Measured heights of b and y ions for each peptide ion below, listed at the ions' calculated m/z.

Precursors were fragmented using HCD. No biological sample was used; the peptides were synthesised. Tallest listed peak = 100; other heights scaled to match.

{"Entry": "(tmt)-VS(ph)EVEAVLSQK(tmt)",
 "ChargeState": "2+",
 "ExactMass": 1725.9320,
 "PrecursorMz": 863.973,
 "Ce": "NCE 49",
 "peak_list": [[329.239, 100, "b1"], [376.276, 92, "y1"], [504.334, 30, "y2"], [591.366, 62, "y3"], [704.450, 29, "y4"], [803.519, 12, "y5"], [874.556, 8, "y6"], [1003.599, 7, "y7"]]}

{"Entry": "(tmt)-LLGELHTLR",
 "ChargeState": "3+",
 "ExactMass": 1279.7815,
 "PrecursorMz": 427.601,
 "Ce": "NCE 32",
 "peak_list": [[175.119, 18, "y1"], [263.658, 50, "y4 2+"], [288.203, 10, "y2"], [320.200, 14, "y5 2+"], [343.254, 20, "b1"], [389.251, 67, "y3"], [413.233, 2, "y7 2+"], [446.776, 5, "b6 2+"], [456.338, 15, "b2"], [469.775, 3, "y8 2+"], [497.300, 3, "b7 2+"], [513.360, 32, "b3"], [526.310, 50, "y4"], [553.842, 1, "b8 2+"], [639.394, 9, "y5"], [642.402, 100, "b4"], [755.486, 31, "b5"], [768.436, 2, "y6"], [825.458, 6, "y7"], [938.542, 4, "y8"]]}

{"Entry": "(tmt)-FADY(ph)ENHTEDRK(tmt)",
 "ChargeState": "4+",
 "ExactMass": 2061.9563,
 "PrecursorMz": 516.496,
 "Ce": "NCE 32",
 "peak_list": [[266.692, 43, "y2 2+"], [324.206, 91, "y3 2+"], [338.856, 37, "y6 3+"], [376.276, 20, "y1"], [376.870, 27, "y7 3+"], [377.239, 13, "b1"], [388.727, 16, "y4 2+"], [419.884, 6, "y8 3+"], [439.251, 100, "y5 2+"], [448.276, 22, "b2"], [500.894, 59, "y9 3+"], [507.780, 55, "y6 2+"], [539.237, 6, "y10 3+"], [562.916, 20, "y11 3+"], [563.303, 81, "b3"], [564.802, 60, "y7 2+"], [593.742, 14, "b7 2+"], [629.323, 15, "y8 2+"], [708.787, 17, "b9 2+"], [750.838, 6, "y9 2+"], [766.301, 6, "b10 2+"], [806.332, 21, "b4"], [808.351, 11, "y10 2+"], [843.870, 11, "y11 2+"], [935.375, 22, "b5"], [1049.418, 15, "b6"]]}

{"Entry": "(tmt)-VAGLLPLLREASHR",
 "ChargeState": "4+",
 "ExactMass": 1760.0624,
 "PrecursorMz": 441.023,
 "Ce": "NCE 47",
 "peak_list": [[175.119, 31, "y1"], [312.178, 3, "y2"], [329.239, 24, "b1"], [399.210, 3, "y3"], [400.276, 33, "b2"], [434.741, 5, "y7 2+"], [457.297, 100, "b3"], [470.247, 6, "y4"], [491.283, 9, "y8 2+"], [539.809, 15, "y9 2+"], [570.381, 31, "b4"], [599.290, 7, "y5"], [683.465, 1, "b5"]]}

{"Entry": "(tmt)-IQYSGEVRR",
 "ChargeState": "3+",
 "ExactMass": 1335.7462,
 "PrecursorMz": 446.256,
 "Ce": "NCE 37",
 "peak_list": [[175.119, 50, "y1"], [215.648, 46, "y3 2+"], [280.169, 5, "y4 2+"], [343.254, 50, "b1"], [352.196, 6, "y6 2+"], [430.288, 6, "y3"], [471.313, 100, "b2"], [497.757, 26, "y8 2+"], [616.353, 9, "y5"], [634.376, 17, "b3"], [703.385, 17, "y6"], [778.430, 7, "b5"], [866.448, 10, "y7"], [907.472, 19, "b6"], [994.506, 6, "y8"]]}

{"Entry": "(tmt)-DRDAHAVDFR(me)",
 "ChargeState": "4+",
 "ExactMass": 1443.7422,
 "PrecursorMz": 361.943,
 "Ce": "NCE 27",
 "peak_list": [[189.135, 7, "y1"], [275.479, 20, "b5 3+"], [275.653, 2, "y4 2+"], [299.158, 5, "b6 3+"], [308.666, 12, "b3 2+"], [336.203, 55, "y2"], [344.185, 10, "b4 2+"], [345.197, 3, "b1"], [370.523, 4, "b8 3+"], [412.714, 100, "b5 2+"], [415.219, 1, "y7 2+"], [448.233, 43, "b6 2+"], [451.230, 53, "y3"], [497.767, 1, "b7 2+"], [550.298, 13, "y4"], [555.281, 2, "b8 2+"], [621.336, 5, "y5"], [687.362, 2, "b4"]]}

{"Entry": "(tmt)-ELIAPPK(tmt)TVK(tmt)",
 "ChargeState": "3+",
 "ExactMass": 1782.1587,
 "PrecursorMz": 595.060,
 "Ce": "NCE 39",
 "peak_list": [[359.213, 45, "b1"], [376.276, 20, "y1"], [467.328, 3, "y4 2+"], [472.297, 45, "b2"], [475.344, 8, "y2"], [515.855, 15, "y5 2+"], [564.381, 100, "y6 2+"], [576.392, 14, "y3"], [585.381, 44, "b3"], [599.900, 32, "y7 2+"], [604.394, 7, "b7 2+"], [654.918, 5, "b8 2+"], [656.418, 49, "b4"], [704.452, 4, "b9 2+"], [712.984, 7, "y9 2+"], [753.471, 1, "b5"], [933.650, 2, "y4"], [1030.703, 6, "y5"], [1127.755, 9, "y6"], [1198.792, 2, "y7"]]}

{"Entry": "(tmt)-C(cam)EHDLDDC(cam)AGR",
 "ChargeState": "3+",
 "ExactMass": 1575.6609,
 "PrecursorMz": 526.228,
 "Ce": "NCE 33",
 "peak_list": [[175.119, 8, "y1"], [232.140, 2, "y2"], [303.178, 3, "y3"], [328.655, 32, "b3 2+"], [386.168, 100, "b4 2+"], [390.201, 3, "b1"], [442.710, 11, "b5 2+"], [463.208, 16, "y4"], [500.224, 20, "b6 2+"], [519.243, 18, "b2"], [529.720, 3, "y9 2+"], [557.737, 12, "b7 2+"], [578.235, 22, "y5"], [637.753, 3, "b8 2+"], [656.302, 6, "b3"], [693.262, 35, "y6"], [771.329, 4, "b4"], [806.346, 21, "y7"], [921.373, 18, "y8"]]}

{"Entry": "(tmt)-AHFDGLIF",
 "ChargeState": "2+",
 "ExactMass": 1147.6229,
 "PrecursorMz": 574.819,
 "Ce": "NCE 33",
 "peak_list": [[166.086, 4, "y1"], [279.170, 9, "y2"], [301.207, 1, "b1"], [350.684, 11, "b4 2+"], [379.195, 100, "b5 2+"], [435.737, 34, "b6 2+"], [438.266, 8, "b2"], [492.279, 2, "b7 2+"], [585.335, 3, "b3"], [700.362, 4, "b4"], [757.383, 18, "b5"], [870.467, 28, "b6"], [983.551, 1, "b7"]]}